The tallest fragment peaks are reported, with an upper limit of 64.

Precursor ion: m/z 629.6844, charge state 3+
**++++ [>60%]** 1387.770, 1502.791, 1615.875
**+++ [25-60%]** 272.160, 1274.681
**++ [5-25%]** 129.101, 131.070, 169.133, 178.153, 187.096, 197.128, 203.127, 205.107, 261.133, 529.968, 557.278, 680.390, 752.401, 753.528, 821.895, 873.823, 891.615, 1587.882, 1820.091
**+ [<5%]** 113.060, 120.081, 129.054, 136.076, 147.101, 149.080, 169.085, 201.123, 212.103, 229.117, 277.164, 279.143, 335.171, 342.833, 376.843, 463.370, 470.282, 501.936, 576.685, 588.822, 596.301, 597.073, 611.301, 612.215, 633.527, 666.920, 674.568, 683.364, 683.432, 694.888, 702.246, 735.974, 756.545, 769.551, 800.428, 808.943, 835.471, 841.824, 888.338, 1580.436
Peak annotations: y3 +PVG = 272.160, b2 +ID = 229.117, b6 = 596.301, b13 = 1387.770, b14 +D = 1502.791, b15 +L = 1615.875, a2 = 201.123, a15 = 1587.882, internal PV-CO = 169.133, internal PV = 197.128, internal PN = 212.103
Ranking:
1. IDPNGVIKHLSVNDLPVG (fairly confident)
PTMs: none; Calculated monoisotopic mass: 1886.0262 Da; Mass error: +2.8 ppm; Intensity explained: 54%; Bond coverage: 5 of 17; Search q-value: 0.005; Taxon: Bos taurus; Observed mass: 1886.031 Da; Stretches of unproven order: I1-D2, P3-V6, I7-N13, P16-G18

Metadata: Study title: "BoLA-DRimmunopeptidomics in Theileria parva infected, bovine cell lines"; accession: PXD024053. Origin (species): Bos taurus. The workflow contained no protease digestion step.